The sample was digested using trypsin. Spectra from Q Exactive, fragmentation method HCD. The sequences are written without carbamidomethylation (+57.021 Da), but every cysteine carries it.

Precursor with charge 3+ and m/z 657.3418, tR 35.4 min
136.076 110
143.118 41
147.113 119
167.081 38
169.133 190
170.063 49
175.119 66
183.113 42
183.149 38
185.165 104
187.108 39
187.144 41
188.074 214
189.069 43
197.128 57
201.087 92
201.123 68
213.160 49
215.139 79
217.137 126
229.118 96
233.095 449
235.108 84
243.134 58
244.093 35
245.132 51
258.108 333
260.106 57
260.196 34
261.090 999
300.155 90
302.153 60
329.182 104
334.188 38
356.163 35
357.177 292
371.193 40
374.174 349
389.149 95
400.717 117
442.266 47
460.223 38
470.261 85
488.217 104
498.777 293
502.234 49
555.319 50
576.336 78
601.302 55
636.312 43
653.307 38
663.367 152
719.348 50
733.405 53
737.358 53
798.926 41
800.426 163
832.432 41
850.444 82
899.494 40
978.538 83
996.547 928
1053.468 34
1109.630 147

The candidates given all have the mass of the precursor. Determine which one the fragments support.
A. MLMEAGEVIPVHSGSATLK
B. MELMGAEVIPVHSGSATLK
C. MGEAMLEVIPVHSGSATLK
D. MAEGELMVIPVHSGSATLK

Option B: MELMGAEVIPVHSGSATLK. In terms of matched b and y ions, the counts are 13 for A, 15 for B, 13 for C and 12 for D.

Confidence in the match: firm
Peaks accounted for:
* 147.11 = y(1)
* 169.13 = internal PV-CO
* 185.17 = internal VI-CO
* 187.14 = internal TL-CO
* 189.07 = internal MG
* 197.13 = internal PV
* 201.09 = internal AE
* 201.12 = internal EV-CO
* 213.16 = internal VI
* 215.14 = internal TL
* 217.14 = internal LM-CO
* 229.12 = internal EV
* 233.10 = a(2)
* 243.13 = internal EL
* 245.13 = internal LM
* 258.11 = internal GAE
* 260.11 = internal MGA
* 260.20 = y(2)
* 261.09 = b(2)
* 300.16 = internal AEV
* 302.15 = internal LMG
* 334.19 = internal PVH
* 356.16 = b(3)-H2O
* 357.18 = internal GAEV
* 374.17 = b(3)
* 389.15 = internal MGAE
* 400.72 = y(8)^2+
* 498.78 = y(10)^2+
* 555.32 = y(11)^2+
* 576.34 = y(6)
* 663.37 = y(7)
* 733.41 = y(15)^2+
* 798.93 = y(16)^2+
* 800.43 = y(8)
* 899.49 = y(9)
* 978.54 = y(10)-H2O
* 996.55 = y(10)
* 1109.63 = y(11)